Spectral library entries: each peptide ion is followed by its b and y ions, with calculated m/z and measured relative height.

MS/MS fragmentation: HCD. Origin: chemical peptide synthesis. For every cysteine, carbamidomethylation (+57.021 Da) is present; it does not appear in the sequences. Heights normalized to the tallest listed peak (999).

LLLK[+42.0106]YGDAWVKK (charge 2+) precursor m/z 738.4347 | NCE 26
[147.113 90](y1) [227.175 410](b2) [275.208 160](y2) [340.259 80](b3) [374.276 70](y3) [510.365 180](b4) [560.355 90](y4) [568.809 250](y9^2+) [625.351 999](y10^2+) [631.393 160](y5)
[673.428 60](b5) [681.893 240](y11^2+) [730.450 10](b6) [746.420 50](y6) [803.441 420](y7) [845.477 60](b7) [916.514 40](b8) [966.504 849](y8) [1102.593 50](b9) [1136.610 430](y9)
[1201.662 60](b10) [1249.694 360](y10) [1329.757 10](b11)

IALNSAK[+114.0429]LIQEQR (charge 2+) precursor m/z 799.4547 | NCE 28
[175.119 160](y1) [185.128 380](b2) [298.213 110](b3) [303.178 260](y2) [412.255 140](b4) [432.220 420](y3) [499.287 90](b5) [514.796 70](y7^2+) [560.279 969](y4) [570.325 90](b6)
[593.831 150](y9^2+) [650.852 529](y10^2+) [673.363 649](y5) [707.394 709](y11^2+) [742.913 490](y12^2+) [786.447 999](y6) [812.462 270](b7) [925.547 260](b8) [1028.585 699](y7) [1038.631 270](b9)
[1099.622 569](y8) [1166.689 90](b10) [1186.654 569](y9) [1295.732 40](b11) [1300.697 430](y10) [1413.781 120](y11) [1423.790 60](b12)

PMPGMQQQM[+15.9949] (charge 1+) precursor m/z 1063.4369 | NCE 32
[166.053 116](y1) [229.101 95](b2) [294.112 126](y2) [383.175 74](b4) [422.170 53](y3) [514.215 53](b5) [550.229 63](y4) [642.274 168](b6) [681.269 32](y5) [770.332 126](b7)
[835.344 999](y7) [898.391 84](b8) [966.384 42](y8)